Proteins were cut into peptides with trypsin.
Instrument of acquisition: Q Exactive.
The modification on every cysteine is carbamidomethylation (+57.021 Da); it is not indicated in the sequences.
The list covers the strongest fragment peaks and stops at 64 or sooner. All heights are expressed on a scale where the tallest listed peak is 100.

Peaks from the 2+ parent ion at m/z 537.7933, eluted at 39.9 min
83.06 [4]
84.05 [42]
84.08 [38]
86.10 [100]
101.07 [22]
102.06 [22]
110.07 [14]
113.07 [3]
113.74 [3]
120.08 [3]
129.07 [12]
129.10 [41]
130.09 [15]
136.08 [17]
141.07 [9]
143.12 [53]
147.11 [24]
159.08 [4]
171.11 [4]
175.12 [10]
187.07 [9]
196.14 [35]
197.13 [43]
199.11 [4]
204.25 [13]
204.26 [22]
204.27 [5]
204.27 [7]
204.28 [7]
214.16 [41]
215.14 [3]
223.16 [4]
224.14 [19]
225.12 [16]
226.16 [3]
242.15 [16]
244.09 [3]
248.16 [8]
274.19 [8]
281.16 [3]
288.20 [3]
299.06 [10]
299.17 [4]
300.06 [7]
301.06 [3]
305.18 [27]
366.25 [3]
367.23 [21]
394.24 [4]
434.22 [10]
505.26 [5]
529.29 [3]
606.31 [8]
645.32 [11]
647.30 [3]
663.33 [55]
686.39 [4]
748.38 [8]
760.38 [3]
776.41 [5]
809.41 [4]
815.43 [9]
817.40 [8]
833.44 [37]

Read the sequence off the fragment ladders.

The neutral mass calculated from the precursor m/z 537.7933 and charge 2+ is 1073.572 Da.

y series read C-terminus first; origin at water plus a proton (19.018):
y1 147.11: +128.09 = K
y2 248.16: +101.05 = T
y3 305.18: +57.02 = G
y4 434.22: +129.04 = E
y5 505.26: +71.04 = A
y6 606.31: +101.05 = T
y7 663.33: +57.02 = G
y8 776.41: +113.08 = L/I
y9 833.44: +57.03 = G
Mass difference, last y ion to MH+: 241.14 = tentatively L/I + Q, order unknown

b ions in order from the N-terminus, measured from a proton (1.007):
b2 242.15: +241.14 = tentatively L/I + Q, order unknown
b3 299.17: +57.02 = G

Together the steps give (241.14 Da)GLGTAEGTK, with each open stretch written as its mass. L is written for L/I.

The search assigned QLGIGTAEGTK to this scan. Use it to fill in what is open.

QL weighs 241.143, for the gap of 241.14.
Calculated mass 1073.572 Da; observed 1073.572 Da.

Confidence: secure
Fragment ions: immonium E-H2O 84.05, immonium K-NH3 84.08, immonium L/I 86.10, a1 101.07, immonium E 102.06, y1-H2O 129.10, y1-NH3 130.09, internal-GT-H2O 141.07, internal-LG-CO 143.12, y1 147.11, internal-GT 159.08, internal-LG 171.11, internal-EG 187.07, a2 214.16, b2-H2O 224.14, b2-NH3 225.12, b2 242.15, y2 248.16, b3-H2O 281.16, b3 299.17, y3 305.18, b4-H2O 394.24, y4 434.22, y5 505.26, y6 606.31, y7-H2O 645.32, y7 663.33, y8 776.41, b9-H2O 809.41, y9-H2O 815.43, y9 833.44